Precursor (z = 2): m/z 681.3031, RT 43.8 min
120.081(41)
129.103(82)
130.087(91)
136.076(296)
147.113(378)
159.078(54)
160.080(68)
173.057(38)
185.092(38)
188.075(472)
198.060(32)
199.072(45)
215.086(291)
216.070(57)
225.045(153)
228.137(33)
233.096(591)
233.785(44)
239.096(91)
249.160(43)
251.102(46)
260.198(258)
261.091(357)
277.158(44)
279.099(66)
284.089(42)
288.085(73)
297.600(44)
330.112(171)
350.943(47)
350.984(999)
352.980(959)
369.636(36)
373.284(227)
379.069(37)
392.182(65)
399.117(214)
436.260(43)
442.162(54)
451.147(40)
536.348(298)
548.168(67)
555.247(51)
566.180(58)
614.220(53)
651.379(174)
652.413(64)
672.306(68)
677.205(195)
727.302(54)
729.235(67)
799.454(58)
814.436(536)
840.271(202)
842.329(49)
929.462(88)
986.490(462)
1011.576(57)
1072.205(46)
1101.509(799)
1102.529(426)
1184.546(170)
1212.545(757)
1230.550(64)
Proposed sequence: (+42.01)-MSDGDYDYLIK
Probability: 0.99
PTMs: acetylation on the N-terminus
Formula: C60H88N12O22S
Calculated monoisotopic mass: 1360.5857 Da
Error: +4.4 ppm
Intensity explained: 46%
Bonds covered: 9 of 10
Species: Homo sapiens
Order not fixed by the main ion series: M1-S2
Fragment ions:
m/z 147.113: y1
m/z 260.198: y2
m/z 373.284: y3
m/z 536.348: y4
m/z 651.379: y5
m/z 814.436: y6
m/z 929.462: y7
m/z 986.490: y8
m/z 1101.509: y9
m/z 261.091: b2
m/z 548.168: b5
m/z 129.103: y1-H2O
m/z 130.087: y1-NH3
m/z 233.096: a2
m/z 672.306: prec-H2O²⁺
m/z 173.057: DG internal
m/z 249.160: YL-CO internal
m/z 251.102: DY-CO internal
m/z 277.158: YL internal
m/z 279.099: DY internal
m/z 288.085: DGD internal
m/z 392.182: DYL internal
m/z 442.162: YDY internal
m/z 451.147: DGDY internal
m/z 555.247: YDYL internal
m/z 136.076: Y immonium

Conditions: Origin (species): Homo sapiens. The digesting enzyme was trypsin. Precursor fragmentation: HCD.